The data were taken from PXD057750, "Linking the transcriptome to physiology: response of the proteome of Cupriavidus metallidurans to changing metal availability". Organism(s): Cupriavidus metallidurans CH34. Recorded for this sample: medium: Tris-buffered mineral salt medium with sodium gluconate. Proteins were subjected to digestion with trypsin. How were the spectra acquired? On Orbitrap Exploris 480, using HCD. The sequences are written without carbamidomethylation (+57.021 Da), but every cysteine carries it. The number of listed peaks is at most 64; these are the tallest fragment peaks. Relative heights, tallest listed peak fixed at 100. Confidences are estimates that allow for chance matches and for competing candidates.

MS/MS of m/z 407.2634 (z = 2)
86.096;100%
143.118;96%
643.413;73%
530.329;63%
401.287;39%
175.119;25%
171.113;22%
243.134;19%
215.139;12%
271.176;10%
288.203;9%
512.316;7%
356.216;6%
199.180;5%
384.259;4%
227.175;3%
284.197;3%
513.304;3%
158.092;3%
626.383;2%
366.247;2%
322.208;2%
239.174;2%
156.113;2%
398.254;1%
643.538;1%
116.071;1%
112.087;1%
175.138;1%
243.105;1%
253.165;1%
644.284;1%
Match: GLLELIR - high, 95%
Modifications: none | Molecular formula: C37H68N10O10 | Theoretical neutral mass: 812.5120 Da | Precursor mass error: +0.3 ppm | Intensity explained: 98% | Bond coverage: 5 of 6 | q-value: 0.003 | Source protein: Competence/damage-induced protein, CinA-like protein (Rmet_3049, Q1LIV5) | Species: Cupriavidus metallidurans
Peak annotations:
86.096,imm L/I
112.087,imm R-NH3
143.118,a(2)
158.092,y(1)-NH3
171.113,b(2)
175.119,y(1)
199.180,int. LL-CO
215.139,int. LE-CO
227.175,int. LL
243.134,int. LE
271.176,y(2)-NH3
284.197,b(3)
288.203,y(2)
322.208,y(5)(2+)
356.216,int. LLE
384.259,y(3)-NH3
398.254,precursor-H2O(2+)
401.287,y(3)
512.316,y(4)-H2O
513.304,y(4)-NH3
530.329,y(4)
626.383,y(5)-NH3
643.413,y(5)